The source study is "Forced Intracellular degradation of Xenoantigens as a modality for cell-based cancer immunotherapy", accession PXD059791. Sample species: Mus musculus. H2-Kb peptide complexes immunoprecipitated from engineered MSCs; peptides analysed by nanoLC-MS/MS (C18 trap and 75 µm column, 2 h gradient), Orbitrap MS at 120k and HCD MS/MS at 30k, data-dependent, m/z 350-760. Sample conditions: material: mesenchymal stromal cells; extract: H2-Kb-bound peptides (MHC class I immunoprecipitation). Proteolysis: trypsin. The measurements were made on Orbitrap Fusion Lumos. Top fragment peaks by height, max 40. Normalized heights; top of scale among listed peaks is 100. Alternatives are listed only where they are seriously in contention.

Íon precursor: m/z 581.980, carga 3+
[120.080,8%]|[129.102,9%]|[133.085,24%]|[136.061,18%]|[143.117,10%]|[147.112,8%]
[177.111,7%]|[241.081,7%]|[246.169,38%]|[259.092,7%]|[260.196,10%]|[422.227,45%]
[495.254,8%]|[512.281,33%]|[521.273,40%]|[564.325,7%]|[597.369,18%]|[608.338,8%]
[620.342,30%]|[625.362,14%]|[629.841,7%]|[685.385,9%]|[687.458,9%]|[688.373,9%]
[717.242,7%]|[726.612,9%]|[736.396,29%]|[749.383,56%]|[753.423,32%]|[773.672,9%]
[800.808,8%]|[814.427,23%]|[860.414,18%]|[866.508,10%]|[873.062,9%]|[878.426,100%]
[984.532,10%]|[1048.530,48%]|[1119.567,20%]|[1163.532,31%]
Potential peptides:
  LAVNNIAGIEEVNM[Oxidation]IK 0.99
Modified residues: oxidation on M14 | Calculated mass: 1742.9237 Da | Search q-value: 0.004 | Source protein: Transcription factor BTF3 homolog 4 (Btf3l4, Q9CQH7) | Taxon: Mus musculus
Peak identities:
ion	m/z
y1-18	129.102
y1	147.112
internal EE-18	241.081
internal EE	259.092
y2	260.196
b5-17	495.254
b5	512.281
y4	521.273
a6	597.369
b6-17	608.338
y5	620.342
b6	625.362
y6-64	685.385
b8-17	736.396
y6	749.383
b8	753.423
y7-64	814.427
y7-18	860.414
b9	866.508
y7	878.426
y9-64	984.532
y9	1048.530
y10	1119.567